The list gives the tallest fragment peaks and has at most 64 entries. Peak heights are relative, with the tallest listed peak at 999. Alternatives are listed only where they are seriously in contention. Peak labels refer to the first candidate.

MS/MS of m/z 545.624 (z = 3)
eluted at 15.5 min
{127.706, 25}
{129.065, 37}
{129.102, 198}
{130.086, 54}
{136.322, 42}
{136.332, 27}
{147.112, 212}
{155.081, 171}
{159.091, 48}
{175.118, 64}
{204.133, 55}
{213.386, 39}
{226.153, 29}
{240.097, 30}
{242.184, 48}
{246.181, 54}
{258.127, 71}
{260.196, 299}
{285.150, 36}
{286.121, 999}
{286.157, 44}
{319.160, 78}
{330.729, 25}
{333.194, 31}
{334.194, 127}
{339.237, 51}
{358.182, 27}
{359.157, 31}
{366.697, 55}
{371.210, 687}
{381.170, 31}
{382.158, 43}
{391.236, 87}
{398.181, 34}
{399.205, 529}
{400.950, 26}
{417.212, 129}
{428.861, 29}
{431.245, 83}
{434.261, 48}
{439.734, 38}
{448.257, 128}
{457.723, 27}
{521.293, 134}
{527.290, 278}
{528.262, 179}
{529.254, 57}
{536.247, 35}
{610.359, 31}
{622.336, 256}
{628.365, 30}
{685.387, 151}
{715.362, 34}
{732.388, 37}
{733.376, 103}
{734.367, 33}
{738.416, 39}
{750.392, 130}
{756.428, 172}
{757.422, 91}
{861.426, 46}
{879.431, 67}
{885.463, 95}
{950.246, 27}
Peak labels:
147.112,y1 +K
246.181,y2 +V
434.261,y4 +ST
521.293,y5 +S
622.336,y6 +T
750.392,y7 +Q
879.431,y8 +E
226.153,b2 +KP
339.237,b3 +I
628.365,b6 +STT
685.387,b7 +G
756.428,b8 +A
885.463,b9 +E
129.102,y1-18
130.086,y1-17
732.388,y7-18
733.376,y7-17
366.697,y7-18^2
861.426,y8-18
610.359,b6-18
334.194,b7-18^2
738.416,b8-18
359.157,internal EQT
Interpretation: KPISTTGAEQTSSTVK, high
PTMs: none
Matched intensity: 31%
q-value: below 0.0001
Precursor neutral mass: 1633.850 Da
Residues whose order the peaks leave open: K1-P2, S4-T6, S13-T14

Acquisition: organism=Maribacter sp. MAR_2009_72. The study asks how particle-associated Maribacter strains degrade laminarin without a canonical polysaccharide utilization locus. Maribacter sp. MAR_2009_72 was grown on limiting casamino acids alone or with added laminarin, glucose or galactose, in triplicate cultures, and whole-cell proteomes were compared. Recorded for this sample: strain: MAR_2009_72 (DSM 29384); material: cells; medium: HaHa_100V with 0.3 g/L casamino acids; treatment: galactose; dose: 2 g/L; time: harvest at OD600 0.25. Digest: trypsin. Spectra were acquired by HCD fragmentation; the instrument was Q Exactive HF.